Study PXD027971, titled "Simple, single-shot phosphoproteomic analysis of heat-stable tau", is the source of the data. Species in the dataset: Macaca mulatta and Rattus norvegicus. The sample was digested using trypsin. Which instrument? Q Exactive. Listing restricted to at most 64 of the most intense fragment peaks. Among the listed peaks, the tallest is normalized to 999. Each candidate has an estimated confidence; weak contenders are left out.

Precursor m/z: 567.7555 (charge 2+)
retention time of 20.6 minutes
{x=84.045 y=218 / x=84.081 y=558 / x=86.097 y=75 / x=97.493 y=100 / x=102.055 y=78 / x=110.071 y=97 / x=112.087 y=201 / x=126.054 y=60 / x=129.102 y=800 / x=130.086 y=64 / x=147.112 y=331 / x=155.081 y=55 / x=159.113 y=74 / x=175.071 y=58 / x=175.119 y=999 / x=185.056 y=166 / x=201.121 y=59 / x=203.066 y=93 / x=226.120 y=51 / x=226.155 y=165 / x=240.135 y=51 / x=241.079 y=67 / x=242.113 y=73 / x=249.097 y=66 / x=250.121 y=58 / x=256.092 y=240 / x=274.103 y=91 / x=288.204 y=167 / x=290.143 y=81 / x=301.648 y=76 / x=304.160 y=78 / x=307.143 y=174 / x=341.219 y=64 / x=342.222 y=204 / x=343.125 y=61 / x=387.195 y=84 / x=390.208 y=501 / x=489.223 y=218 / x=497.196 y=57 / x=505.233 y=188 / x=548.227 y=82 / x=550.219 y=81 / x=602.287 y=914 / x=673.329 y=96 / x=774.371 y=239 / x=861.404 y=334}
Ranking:
#1 DSASTAPDSQR	0.99
Chemical formula: C43H71N15O21
Monoisotopic mass: 1133.4949 Da
Cleavages seen: 8 of 10
Residues the ladder does not order: D1-S2, S9-Q10
Ion assignments: y1+ (175.119), y5+ (602.287), y3+ (390.208), y8+ (861.404), b3-H2O+ (256.092), y7+ (774.371), Imm-Q-NH3 (84.045), Imm-R-NH3 (112.087), y4+ (505.233), b2-H2O+ (185.056), y6+ (673.329), b2+ (203.066), b3+ (274.103), y5++ (301.648), b4-H2O+ (343.125), a2+ (175.071)